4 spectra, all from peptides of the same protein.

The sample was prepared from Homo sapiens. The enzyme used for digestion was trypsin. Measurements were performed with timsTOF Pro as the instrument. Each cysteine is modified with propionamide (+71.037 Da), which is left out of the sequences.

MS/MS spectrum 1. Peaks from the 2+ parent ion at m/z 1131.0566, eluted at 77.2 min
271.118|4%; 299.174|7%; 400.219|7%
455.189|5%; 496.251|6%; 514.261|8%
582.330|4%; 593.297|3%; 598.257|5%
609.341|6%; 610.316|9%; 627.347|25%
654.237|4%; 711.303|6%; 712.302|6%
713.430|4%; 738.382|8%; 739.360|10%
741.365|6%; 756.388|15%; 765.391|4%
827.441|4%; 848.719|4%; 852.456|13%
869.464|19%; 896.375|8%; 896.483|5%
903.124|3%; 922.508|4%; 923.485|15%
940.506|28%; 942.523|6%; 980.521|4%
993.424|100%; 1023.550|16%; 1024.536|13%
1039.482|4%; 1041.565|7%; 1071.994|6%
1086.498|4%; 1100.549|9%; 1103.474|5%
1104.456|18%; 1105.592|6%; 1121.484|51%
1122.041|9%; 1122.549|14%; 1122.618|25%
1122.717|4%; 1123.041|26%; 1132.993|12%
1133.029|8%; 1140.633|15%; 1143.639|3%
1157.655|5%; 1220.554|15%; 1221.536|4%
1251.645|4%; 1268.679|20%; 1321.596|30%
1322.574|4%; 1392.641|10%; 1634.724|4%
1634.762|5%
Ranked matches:
1. LNATNIELATVQPGQNFHM(ox)F	fairly confident, 95%
Matched peaks:
271.118|4% (unknown); 299.174|7% (b3); 400.219|7% (b4)
455.189|5% (unknown); 496.251|6% (b5-H2O); 514.261|8% (b5)
582.330|4% (unknown); 593.297|3% (unknown); 598.257|5% (unknown)
609.341|6% (b6-H2O); 610.316|9% (b6-NH3); 627.347|25% (b6)
654.237|4% (unknown); 711.303|6% (y5); 712.302|6% (unknown)
713.430|4% (unknown); 738.382|8% (b7-H2O); 739.360|10% (b7-NH3)
741.365|6% (unknown); 756.388|15% (b7); 765.391|4% (unknown)
827.441|4% (unknown); 848.719|4% (unknown); 852.456|13% (b8-NH3)
869.464|19% (b8); 896.375|8% (y7); 896.483|5% (unknown)
903.124|3% (unknown); 922.508|4% (b9-H2O); 923.485|15% (b9-NH3)
940.506|28% (b9); 942.523|6% (unknown); 980.521|4% (unknown)
993.424|100% (y8); 1023.550|16% (b10-H2O); 1024.536|13% (b10-NH3)
1039.482|4% (unknown); 1041.565|7% (b10); 1071.994|6% (unknown)
1086.498|4% (unknown); 1100.549|9% (unknown); 1103.474|5% (unknown)
1104.456|18% (y9-NH3); 1105.592|6% (unknown); 1121.484|51% (y9)
1122.041|9% (parent-H2O++); 1122.549|14% (parent-NH3++); 1122.618|25% (b11-H2O)
1122.717|4% (unknown); 1123.041|26% (parent-NH3++ M+1); 1132.993|12% (unknown)
1133.029|8% (unknown); 1140.633|15% (b11); 1143.639|3% (unknown)
1157.655|5% (unknown); 1220.554|15% (y10); 1221.536|4% (unknown)
1251.645|4% (b12-NH3); 1268.679|20% (b12); 1321.596|30% (y11)
1322.574|4% (unknown); 1392.641|10% (y12); 1634.724|4% (unknown)
1634.762|5% (y14)

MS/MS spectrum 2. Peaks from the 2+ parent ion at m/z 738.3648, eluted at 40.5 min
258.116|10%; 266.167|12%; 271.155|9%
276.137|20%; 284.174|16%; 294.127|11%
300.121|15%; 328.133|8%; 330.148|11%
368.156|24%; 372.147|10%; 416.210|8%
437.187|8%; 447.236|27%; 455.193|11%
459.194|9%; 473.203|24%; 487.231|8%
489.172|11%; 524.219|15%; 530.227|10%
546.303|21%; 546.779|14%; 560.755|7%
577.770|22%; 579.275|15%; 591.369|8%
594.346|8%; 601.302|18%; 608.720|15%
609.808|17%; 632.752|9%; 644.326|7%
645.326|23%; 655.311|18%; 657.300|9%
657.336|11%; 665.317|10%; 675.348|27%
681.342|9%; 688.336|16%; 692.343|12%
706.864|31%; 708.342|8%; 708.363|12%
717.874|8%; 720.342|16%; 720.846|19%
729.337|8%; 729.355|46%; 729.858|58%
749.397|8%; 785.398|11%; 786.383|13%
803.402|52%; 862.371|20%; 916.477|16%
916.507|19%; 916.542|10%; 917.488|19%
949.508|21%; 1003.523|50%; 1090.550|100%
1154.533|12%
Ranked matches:
1. EGAQSSLQEVYHK	confident, 99%
Matched peaks:
258.116|10% (unknown); 266.167|12% (unknown); 271.155|9% (unknown)
276.137|20% (unknown); 284.174|16% (y2); 294.127|11% (unknown)
300.121|15% (unknown); 328.133|8% (unknown); 330.148|11% (unknown)
368.156|24% (b4-H2O); 372.147|10% (unknown); 416.210|8% (unknown)
437.187|8% (unknown); 447.236|27% (y3); 455.193|11% (b5-H2O)
459.194|9% (unknown); 473.203|24% (b5); 487.231|8% (unknown)
489.172|11% (unknown); 524.219|15% (unknown); 530.227|10% (unknown)
546.303|21% (y4); 546.779|14% (unknown); 560.755|7% (unknown)
577.770|22% (unknown); 579.275|15% (unknown); 591.369|8% (unknown)
594.346|8% (unknown); 601.302|18% (y10-NH3++); 608.720|15% (unknown)
609.808|17% (y10++); 632.752|9% (unknown); 644.326|7% (unknown)
645.326|23% (y11++); 655.311|18% (b7-H2O); 657.300|9% (unknown)
657.336|11% (y5-H2O); 665.317|10% (b12++); 675.348|27% (y5)
681.342|9% (unknown); 688.336|16% (unknown); 692.343|12% (unknown)
706.864|31% (unknown); 708.342|8% (unknown); 708.363|12% (unknown)
717.874|8% (unknown); 720.342|16% (unknown); 720.846|19% (unknown)
729.337|8% (unknown); 729.355|46% (parent-H2O++); 729.858|58% (parent-NH3++)
749.397|8% (unknown); 785.398|11% (y6-H2O); 786.383|13% (y6-NH3)
803.402|52% (y6); 862.371|20% (unknown); 916.477|16% (y7)
916.507|19% (unknown); 916.542|10% (unknown); 917.488|19% (unknown)
949.508|21% (unknown); 1003.523|50% (y8); 1090.550|100% (y9)
1154.533|12% (unknown)

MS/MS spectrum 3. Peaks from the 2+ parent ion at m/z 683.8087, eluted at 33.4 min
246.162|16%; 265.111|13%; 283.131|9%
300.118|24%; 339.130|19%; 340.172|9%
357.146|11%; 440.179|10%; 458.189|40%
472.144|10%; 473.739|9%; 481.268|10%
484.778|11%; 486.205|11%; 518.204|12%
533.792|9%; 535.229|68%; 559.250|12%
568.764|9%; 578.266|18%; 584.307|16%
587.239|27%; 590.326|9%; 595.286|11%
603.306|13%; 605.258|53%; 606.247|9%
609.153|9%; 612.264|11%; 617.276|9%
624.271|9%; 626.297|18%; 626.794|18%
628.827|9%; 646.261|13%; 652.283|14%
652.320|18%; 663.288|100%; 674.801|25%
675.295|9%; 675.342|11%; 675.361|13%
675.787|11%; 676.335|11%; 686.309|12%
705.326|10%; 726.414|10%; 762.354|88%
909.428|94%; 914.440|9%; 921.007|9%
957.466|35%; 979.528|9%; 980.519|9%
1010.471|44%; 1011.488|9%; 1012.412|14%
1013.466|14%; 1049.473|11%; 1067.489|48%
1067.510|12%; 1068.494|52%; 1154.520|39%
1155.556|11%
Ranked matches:
1. DPSGTFVQCDAR	confident, 99%
Matched peaks:
246.162|16% (unknown); 265.111|13% (unknown); 283.131|9% (unknown)
300.118|24% (b3); 339.130|19% (b4-H2O); 340.172|9% (unknown)
357.146|11% (b4); 440.179|10% (b5-H2O); 458.189|40% (b5)
472.144|10% (unknown); 473.739|9% (unknown); 481.268|10% (unknown)
484.778|11% (unknown); 486.205|11% (unknown); 518.204|12% (y4-NH3)
533.792|9% (unknown); 535.229|68% (y4); 559.250|12% (unknown)
568.764|9% (y10-H2O++); 578.266|18% (unknown); 584.307|16% (unknown)
587.239|27% (b6-H2O); 590.326|9% (unknown); 595.286|11% (unknown)
603.306|13% (unknown); 605.258|53% (b6); 606.247|9% (unknown)
609.153|9% (unknown); 612.264|11% (unknown); 617.276|9% (y11-H2O++)
624.271|9% (unknown); 626.297|18% (y11++); 626.794|18% (y11++ M+1)
628.827|9% (unknown); 646.261|13% (y5-NH3); 652.283|14% (unknown)
652.320|18% (unknown); 663.288|100% (y5); 674.801|25% (parent-H2O++)
675.295|9% (parent-NH3++); 675.342|11% (unknown); 675.361|13% (unknown)
675.787|11% (unknown); 676.335|11% (unknown); 686.309|12% (b7-H2O)
705.326|10% (unknown); 726.414|10% (unknown); 762.354|88% (y6)
909.428|94% (y7); 914.440|9% (unknown); 921.007|9% (unknown)
957.466|35% (unknown); 979.528|9% (unknown); 980.519|9% (unknown)
1010.471|44% (y8); 1011.488|9% (unknown); 1012.412|14% (unknown)
1013.466|14% (unknown); 1049.473|11% (y9-H2O); 1067.489|48% (y9)
1067.510|12% (unknown); 1068.494|52% (y9 M+1); 1154.520|39% (y10)
1155.556|11% (unknown)

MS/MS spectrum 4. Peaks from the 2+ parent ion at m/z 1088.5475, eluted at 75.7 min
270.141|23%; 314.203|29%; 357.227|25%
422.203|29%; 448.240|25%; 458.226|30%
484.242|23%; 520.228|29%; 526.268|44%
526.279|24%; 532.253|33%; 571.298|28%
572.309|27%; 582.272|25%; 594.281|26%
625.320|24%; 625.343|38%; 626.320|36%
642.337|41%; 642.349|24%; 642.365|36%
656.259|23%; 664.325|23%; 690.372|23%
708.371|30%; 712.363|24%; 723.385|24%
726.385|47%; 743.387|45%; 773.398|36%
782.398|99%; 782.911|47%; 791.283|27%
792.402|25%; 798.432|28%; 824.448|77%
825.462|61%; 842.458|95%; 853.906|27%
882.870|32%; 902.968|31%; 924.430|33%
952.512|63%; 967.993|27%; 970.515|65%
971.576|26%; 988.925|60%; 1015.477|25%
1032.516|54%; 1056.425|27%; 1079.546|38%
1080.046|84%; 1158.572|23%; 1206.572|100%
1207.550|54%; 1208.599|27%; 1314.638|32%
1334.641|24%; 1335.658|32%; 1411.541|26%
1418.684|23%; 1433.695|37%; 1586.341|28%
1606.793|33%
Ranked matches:
1. TNIELATVQPGQNFHMFTK	confident, 99%
Matched peaks:
270.141|23% (unknown); 314.203|29% (unknown); 357.227|25% (unknown)
422.203|29% (unknown); 448.240|25% (unknown); 458.226|30% (b4)
484.242|23% (unknown); 520.228|29% (unknown); 526.268|44% (y4)
526.279|24% (unknown); 532.253|33% (unknown); 571.298|28% (b5)
572.309|27% (unknown); 582.272|25% (unknown); 594.281|26% (unknown)
625.320|24% (b6-NH3); 625.343|38% (unknown); 626.320|36% (unknown)
642.337|41% (unknown); 642.349|24% (b6); 642.365|36% (unknown)
656.259|23% (unknown); 664.325|23% (unknown); 690.372|23% (unknown)
708.371|30% (unknown); 712.363|24% (unknown); 723.385|24% (unknown)
726.385|47% (unknown); 743.387|45% (b7); 773.398|36% (unknown)
782.398|99% (unknown); 782.911|47% (unknown); 791.283|27% (unknown)
792.402|25% (unknown); 798.432|28% (unknown); 824.448|77% (b8-H2O)
825.462|61% (unknown); 842.458|95% (b8); 853.906|27% (unknown)
882.870|32% (unknown); 902.968|31% (unknown); 924.430|33% (y7)
952.512|63% (b9-H2O); 967.993|27% (unknown); 970.515|65% (b9)
971.576|26% (unknown); 988.925|60% (unknown); 1015.477|25% (b18++)
1032.516|54% (unknown); 1056.425|27% (unknown); 1079.546|38% (parent-H2O++)
1080.046|84% (parent-NH3++); 1158.572|23% (unknown); 1206.572|100% (y10)
1207.550|54% (unknown); 1208.599|27% (unknown); 1314.638|32% (unknown)
1334.641|24% (y11); 1335.658|32% (unknown); 1411.541|26% (unknown)
1418.684|23% (unknown); 1433.695|37% (y12); 1586.341|28% (unknown)
1606.793|33% (unknown)

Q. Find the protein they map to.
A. Proteasome subunit alpha type-5 (PSMA5, P28066).

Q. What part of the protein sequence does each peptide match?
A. DPSGTFVQCDAR (157-168), EGAQSSLQEVYHK (175-187), LNATNIELATVQPGQNFHMF (210-229), TNIELATVQPGQNFHMFTK (213-231).

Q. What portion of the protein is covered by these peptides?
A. A total of 47 of 241 residues (20%).